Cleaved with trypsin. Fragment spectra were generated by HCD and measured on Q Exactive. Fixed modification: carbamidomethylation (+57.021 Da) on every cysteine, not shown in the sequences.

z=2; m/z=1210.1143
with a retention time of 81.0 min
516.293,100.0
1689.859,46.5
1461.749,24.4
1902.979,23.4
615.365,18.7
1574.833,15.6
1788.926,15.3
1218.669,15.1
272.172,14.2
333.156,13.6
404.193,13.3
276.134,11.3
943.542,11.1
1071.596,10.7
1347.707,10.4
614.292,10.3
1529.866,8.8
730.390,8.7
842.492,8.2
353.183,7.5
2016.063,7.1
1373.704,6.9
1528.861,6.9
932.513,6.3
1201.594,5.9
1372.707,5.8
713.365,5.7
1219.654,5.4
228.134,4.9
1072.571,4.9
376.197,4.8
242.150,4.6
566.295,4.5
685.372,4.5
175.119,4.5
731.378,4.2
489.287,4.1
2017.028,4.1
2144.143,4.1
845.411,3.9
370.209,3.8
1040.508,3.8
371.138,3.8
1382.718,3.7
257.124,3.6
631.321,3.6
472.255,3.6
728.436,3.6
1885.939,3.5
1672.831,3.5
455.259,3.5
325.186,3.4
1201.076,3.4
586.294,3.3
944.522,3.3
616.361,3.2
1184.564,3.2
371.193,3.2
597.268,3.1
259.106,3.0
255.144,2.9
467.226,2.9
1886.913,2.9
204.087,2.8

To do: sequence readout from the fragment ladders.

The precursor at m/z 1210.1143 with charge 2+ has a neutral mass of 2418.214 Da.

Here is the y series, read from the C-terminus and starting from water plus a proton (19.018):
y1 175.119: +156.101 = R
y2 272.172: +97.053 = P
y4 516.293: +244.121 = a gap (could be F + P, or L/I + M, in either order)
y5 615.365: +99.072 = V
y7 842.492: +227.127 = a gap (could be A + R, or L/I + N, or Q + V, in either order)
y8 943.542: +101.050 = T
y9 1071.596: +128.054 = Q
y10 1218.669: +147.073 = F
y11 1347.707: +129.038 = E
y12 1461.749: +114.042 = N
y13 1574.833: +113.084 = L/I
y14 1689.859: +115.026 = D
y15 1788.926: +99.067 = V
y16 1902.979: +114.053 = N
y17 2016.063: +113.084 = L/I
How far from the last y ion to MH+? 403.16 = residues not identified by this step

Reading the b ions from the N-terminus, with a proton (1.007) as the start:
b2 276.134: +275.127 = a gap (could be F + Q, or K + M(+15.99), in either order)
b3 333.156: +57.022 = G
b4 404.193: +71.037 = A
b6 631.321: +227.128 = a gap (could be A + R, or L/I + N, or Q + V, in either order)
b7 730.390: +99.069 = V
b8 845.411: +115.021 = D
b 1201.594: +356.183 = residues not identified by this step

Together the steps give <275.127>GALNVDLNEFQT<227.127>V<244.121>PR, with each open stretch written as its mass. Mass does not tell L from I, so L stands for either.

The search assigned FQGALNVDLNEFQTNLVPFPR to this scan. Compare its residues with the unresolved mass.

- FQ: calculated 275.127, observed 275.127
- NL: calculated 227.127, observed 227.127
- PF: calculated 244.121, observed 244.121
Its calculated mass is 2418.233 Da, and the precursor gives 2418.214.

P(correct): 90%
Ion assignments:
y1: 175.119
int(LN): 228.134
int(GAL): 242.150
y2-NH3: 255.144
int(QGA): 257.124
b2-NH3: 259.106
y2: 272.172
b2: 276.134
b3: 333.156
int(QGAL): 370.209
a4: 376.197
b4: 404.193
y4: 516.293
b6-NH3: 614.292
y5: 615.365
b6: 631.321
b7-NH3: 713.365
b7: 730.390
y12++: 731.378
y7: 842.492
b8: 845.411
y8: 943.542
y9: 1071.596
y19++: 1072.571
b11-NH3: 1184.564
b11: 1201.594
y10: 1218.669
y11: 1347.707
y12: 1461.749
y13: 1574.833
y14-NH3: 1672.831
y14: 1689.859
y15: 1788.926
b17-H2O: 1885.939
b17-NH3: 1886.913
y16: 1902.979
y17: 2016.063